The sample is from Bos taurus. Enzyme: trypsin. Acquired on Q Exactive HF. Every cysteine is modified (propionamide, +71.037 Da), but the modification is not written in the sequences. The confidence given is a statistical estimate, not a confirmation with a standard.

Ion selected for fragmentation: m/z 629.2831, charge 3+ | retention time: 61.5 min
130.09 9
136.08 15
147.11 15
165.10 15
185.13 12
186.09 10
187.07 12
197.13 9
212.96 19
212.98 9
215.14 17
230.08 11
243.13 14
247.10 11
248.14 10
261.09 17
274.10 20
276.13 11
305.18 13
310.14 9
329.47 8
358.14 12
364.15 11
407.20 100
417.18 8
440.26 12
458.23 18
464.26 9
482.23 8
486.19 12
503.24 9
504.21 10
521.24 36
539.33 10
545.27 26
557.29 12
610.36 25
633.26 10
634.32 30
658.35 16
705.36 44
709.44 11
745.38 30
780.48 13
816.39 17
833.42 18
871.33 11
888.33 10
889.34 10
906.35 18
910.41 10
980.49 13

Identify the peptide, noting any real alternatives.
DGGQQFSGEFQALNPM[Dioxidation]K
Estimated confidence: 90%
Other candidates: none

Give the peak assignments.
130.09,y1-17
147.11,y1
185.13,int AL
186.09,int GQ
187.07,int GE
230.08,b3
248.14,int QF-28
261.09,int PM[Dioxidation]
274.10,int SGE
276.13,int QF
310.14,y2
358.14,b4
407.20,y3
486.19,b5
504.21,y4-17
521.24,y4
633.26,b6
634.32,y5
705.36,y6
816.39,y7-17
833.42,y7
889.34,b9-17
980.49,y8